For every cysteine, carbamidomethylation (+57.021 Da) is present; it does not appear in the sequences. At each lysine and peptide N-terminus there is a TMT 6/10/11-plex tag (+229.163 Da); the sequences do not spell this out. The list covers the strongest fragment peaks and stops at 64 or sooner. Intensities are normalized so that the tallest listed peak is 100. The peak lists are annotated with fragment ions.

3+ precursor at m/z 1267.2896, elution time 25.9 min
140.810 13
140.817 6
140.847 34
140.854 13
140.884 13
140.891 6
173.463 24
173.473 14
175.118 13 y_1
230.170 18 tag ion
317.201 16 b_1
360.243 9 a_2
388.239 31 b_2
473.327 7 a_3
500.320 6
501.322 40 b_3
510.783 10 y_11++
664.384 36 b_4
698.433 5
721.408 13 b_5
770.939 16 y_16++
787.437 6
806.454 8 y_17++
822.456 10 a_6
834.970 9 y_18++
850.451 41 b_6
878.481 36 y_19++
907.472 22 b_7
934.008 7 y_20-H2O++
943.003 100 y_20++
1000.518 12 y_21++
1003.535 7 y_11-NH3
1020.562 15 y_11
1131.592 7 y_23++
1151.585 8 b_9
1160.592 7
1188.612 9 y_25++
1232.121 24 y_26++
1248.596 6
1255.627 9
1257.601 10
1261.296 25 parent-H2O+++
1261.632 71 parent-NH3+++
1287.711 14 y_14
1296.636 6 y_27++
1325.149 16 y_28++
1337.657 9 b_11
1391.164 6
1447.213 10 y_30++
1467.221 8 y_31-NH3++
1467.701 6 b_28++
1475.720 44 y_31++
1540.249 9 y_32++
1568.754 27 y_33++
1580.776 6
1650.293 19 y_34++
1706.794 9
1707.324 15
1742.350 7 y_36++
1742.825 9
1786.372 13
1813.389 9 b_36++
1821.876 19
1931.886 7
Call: SALYGEGPFGESGGYVDESGAPRPGLPGPQAGPAGLR
Assignment confidence: fairly high, 90%
Chemical formula: C165[13C]4H256N45[15N]O54
Theoretical neutral mass: 3798.8805 Da
Precursor error: -8.8 ppm
Protein: Uncharacterized protein (CTHT_0006400, G0RYE4)
Protein positions: 198-234
Protein's organism: Chaetomium thermophilum
Observed mass: 3798.847 Da
Residues whose order the peaks leave open: P8-F9, Y15-V16, P22-R23, P24-L26, P27-G28, P29-L36

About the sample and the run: Sample species: Thermochaetoides thermophila. The sample: strain: CGMCC 3.17990; material: mycelium; medium: CCM medium; time: 3 days growth; temperature: 30, 50 and 55 °C mixed in one TMT set; fraction: 1. Proteins were proteolysed with trypsin. These are HCD spectra acquired on Q Exactive Plus.